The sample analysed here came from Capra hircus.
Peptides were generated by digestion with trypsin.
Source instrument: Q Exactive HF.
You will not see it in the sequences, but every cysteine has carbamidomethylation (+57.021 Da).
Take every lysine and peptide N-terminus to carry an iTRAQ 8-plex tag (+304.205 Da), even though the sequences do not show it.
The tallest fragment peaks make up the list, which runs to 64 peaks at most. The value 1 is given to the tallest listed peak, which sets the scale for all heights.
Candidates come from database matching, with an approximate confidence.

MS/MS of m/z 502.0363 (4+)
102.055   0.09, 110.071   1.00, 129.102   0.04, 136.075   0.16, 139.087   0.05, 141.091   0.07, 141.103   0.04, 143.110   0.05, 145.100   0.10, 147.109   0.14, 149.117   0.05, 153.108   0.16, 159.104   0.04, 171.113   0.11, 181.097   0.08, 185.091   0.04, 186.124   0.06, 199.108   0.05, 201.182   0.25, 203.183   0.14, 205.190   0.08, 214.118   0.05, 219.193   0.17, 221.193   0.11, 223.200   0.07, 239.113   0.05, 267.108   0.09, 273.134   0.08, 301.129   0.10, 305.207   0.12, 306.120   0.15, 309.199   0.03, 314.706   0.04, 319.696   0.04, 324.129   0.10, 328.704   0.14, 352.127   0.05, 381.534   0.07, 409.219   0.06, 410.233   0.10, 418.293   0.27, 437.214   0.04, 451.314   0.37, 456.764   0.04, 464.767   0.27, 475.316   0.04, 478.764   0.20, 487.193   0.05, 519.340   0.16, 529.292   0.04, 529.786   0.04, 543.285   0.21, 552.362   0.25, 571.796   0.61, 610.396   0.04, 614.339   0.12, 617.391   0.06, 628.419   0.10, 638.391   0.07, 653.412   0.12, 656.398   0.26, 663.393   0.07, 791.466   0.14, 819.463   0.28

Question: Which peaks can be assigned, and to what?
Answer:
ion	m/z
imm(H)	110.071
b7^2+	571.796
y1	451.314
b4	819.463
b1	418.293
b3	656.398
y2	552.362
b6^2+	543.285
b5^2+	478.764
imm(Y)	136.075
b2	519.340
internal-HEG-H2O	306.120
b3^2+	328.704
a4	791.466
y3	653.412
internal-GL	171.113
b4^2+	410.233
internal-HEG	324.129
internal-HY	301.129
internal-HE	267.108
imm(E)	102.055
internal-PT-H2O	181.097
internal-HY-CO	273.134
b3-H2O	638.391
b7^3+	381.534
internal-TH	239.113
internal-YHEG	487.193
internal-PT	199.108
b3-H2O^2+	319.696
internal-HEGL	437.214

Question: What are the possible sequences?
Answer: LTHYHEGLPTTK (confident, 99%)